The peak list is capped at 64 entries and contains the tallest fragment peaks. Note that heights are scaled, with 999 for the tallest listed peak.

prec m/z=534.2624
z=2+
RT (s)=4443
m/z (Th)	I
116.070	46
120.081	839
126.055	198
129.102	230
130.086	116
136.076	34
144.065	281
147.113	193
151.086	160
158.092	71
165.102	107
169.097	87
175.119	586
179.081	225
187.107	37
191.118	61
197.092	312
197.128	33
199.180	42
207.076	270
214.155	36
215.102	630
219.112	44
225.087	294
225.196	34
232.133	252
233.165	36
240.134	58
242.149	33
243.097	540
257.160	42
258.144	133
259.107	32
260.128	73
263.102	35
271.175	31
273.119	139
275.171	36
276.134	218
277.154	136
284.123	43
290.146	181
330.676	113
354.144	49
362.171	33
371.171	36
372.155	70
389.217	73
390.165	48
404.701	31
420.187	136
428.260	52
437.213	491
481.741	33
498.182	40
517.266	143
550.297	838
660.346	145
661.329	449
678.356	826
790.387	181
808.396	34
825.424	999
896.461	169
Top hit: [Acetyl]-EAFQLFDR (prob. 0.99)
Chemical formula: C49H70N12O15
Calculated mass: 1066.5084 Da
Precursor error: +1.8 ppm
Bonds covered: 7 of 7
Protein match: Myosin light polypeptide 6 (MYL6, P60660)
Protein positions: 14-21
Neutral mass: 1066.510 Da
Order not shown by the fragments: none
Ion assignments:
y_6	825.424
imm(F)	120.081
y_4	550.297
y_5	678.356
a_2	215.102
y_1	175.119
b_2	243.097
y_3	437.213
y_5-17	661.329
b_2-18	225.087
a_1	144.065
internal-FQ	276.134
y_2	290.146
y_7	896.461
y_5-18	660.346
y_2-17	273.119
y_3-17	420.187
y_5-18(2+)	330.676
internal-FQL	389.217
y_1-17	158.092
b_3-18	372.155
internal-AF-28	191.118
b_3	390.165
internal-AF	219.112
internal-QL-28	214.155
internal-FD	263.102
y_6-17	808.396
internal-QL	242.149
a_3	362.171
y_6-17(2+)	404.701

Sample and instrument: Sample from Homo sapiens. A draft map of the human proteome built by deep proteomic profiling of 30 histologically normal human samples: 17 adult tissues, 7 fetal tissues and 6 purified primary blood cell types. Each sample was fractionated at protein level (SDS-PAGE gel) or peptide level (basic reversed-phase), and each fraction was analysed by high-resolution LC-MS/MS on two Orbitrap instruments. Conditions of this sample: clinical group: histologically normal; time: adult; material: CD8+ T cells; extract: SDS-PAGE gel protein fractionation; method: gel fractionation, LTQ Orbitrap Elite; fraction: 22. Proteins were proteolysed with trypsin. Fragmentation type: HCD.